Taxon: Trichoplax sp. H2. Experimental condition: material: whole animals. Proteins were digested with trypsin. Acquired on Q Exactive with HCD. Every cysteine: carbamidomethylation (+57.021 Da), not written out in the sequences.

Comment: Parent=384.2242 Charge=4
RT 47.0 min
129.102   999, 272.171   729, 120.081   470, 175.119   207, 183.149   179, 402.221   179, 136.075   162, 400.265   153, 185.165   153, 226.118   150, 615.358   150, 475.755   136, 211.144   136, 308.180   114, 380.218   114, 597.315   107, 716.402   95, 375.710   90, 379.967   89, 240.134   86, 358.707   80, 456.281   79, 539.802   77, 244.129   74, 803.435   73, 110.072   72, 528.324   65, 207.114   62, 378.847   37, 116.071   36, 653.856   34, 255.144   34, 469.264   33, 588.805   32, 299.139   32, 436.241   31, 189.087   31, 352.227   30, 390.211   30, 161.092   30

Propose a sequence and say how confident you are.
KVIDKFSTSQKPR
Posterior probability: 0.99
Could also be: none

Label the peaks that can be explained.
y_1 at 175.119; y_2 at 272.171; y_3 at 400.265; y_4 at 528.324; y_5 at 615.358; y_5^2 at 308.180; y_6 at 716.402; y_6^2 at 358.707; y_7 at 803.435; y_7^2 at 402.221; y_8^2 at 475.755; y_9^2 at 539.802; y_10^2 at 597.315; y_11^2 at 653.856; y_11^3 at 436.241; y_12^3 at 469.264; b_4 at 456.281; y_2-17 at 255.144; y_10-17^2 at 588.805; b_2-17 at 211.144; prec-17^4 at 379.967; int. ST-28 at 161.092; int. ST at 189.087; int. DK at 244.129; imm F at 120.081; prec-17^4 13C at 380.218

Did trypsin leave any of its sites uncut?
The sequence shows 2: after K1 and K5.

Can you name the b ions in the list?
b4.

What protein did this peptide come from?
Glycosyl hydrolase family 13 catalytic domain-containing protein (TRIADDRAFT_52838, B3RKN9, Trichoplax adhaerens), residues 339 to 351.